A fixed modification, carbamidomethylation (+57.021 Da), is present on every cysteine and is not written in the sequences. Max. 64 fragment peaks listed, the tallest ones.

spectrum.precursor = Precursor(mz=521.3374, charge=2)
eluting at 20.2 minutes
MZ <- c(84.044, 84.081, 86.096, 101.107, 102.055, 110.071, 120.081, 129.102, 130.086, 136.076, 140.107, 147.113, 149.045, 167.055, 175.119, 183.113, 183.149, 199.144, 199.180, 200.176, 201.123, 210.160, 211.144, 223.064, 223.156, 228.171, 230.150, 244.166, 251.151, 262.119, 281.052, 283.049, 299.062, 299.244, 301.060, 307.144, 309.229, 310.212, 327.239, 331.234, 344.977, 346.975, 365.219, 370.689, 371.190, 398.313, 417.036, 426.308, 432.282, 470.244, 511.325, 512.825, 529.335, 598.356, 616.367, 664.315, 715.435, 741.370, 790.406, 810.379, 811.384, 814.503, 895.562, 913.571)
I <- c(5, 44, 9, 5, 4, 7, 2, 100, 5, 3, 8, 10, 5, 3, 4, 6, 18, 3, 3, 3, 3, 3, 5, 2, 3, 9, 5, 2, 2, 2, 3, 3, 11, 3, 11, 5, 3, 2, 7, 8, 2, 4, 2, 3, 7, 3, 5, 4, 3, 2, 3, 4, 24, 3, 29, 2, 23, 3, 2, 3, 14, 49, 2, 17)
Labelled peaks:
m/z 147.113: y1 +K
m/z 331.234: y2 +K[Propionyl]
m/z 432.282: y3 +T
m/z 529.335: y4 +P
m/z 616.367: y5 +S
m/z 715.435: y6 +V
m/z 814.503: y7 +V
m/z 913.571: y8 +V
m/z 228.171: b2 +KV
m/z 327.239: b3 +V
m/z 426.308: b4 +V
m/z 895.562: b8
m/z 129.102: y1-H2O
m/z 130.086: y1-NH3
m/z 511.325: y4-H2O
m/z 598.356: y5-H2O
m/z 210.160: b2-H2O
m/z 211.144: b2-NH3
m/z 309.229: b3-H2O
m/z 310.212: b3-NH3
m/z 101.107: a1
m/z 200.176: a2
m/z 299.244: a3
m/z 398.313: a4
m/z 512.825: precursor-NH3++
m/z 199.144: int VV
m/z 84.081: Imm-K-NH3
Candidate: KVVVSPTK[Propionyl]K, 90%
Mods: propionylation on K8
Theoretical neutral mass: 1040.6594 Da
Intensity explained: 68%
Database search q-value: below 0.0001
Protein match: Nucleolin (NCL, P19338)
Position in protein: 63-71
Protein's organism: Homo sapiens

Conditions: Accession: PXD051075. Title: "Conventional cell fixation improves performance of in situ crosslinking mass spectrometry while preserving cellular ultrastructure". Organisms in this study: Escherichia coli and Homo sapiens. Sample conditions: strain: A549; material: cells; treatment: no fixation; dose: 1 mM labeling reagent; time: 30 min labeling; medium: Ham's F-12K with 10% FBS. Protein digestion was performed with trypsin. Spectra were recorded on Orbitrap Eclipse using HCD fragmentation.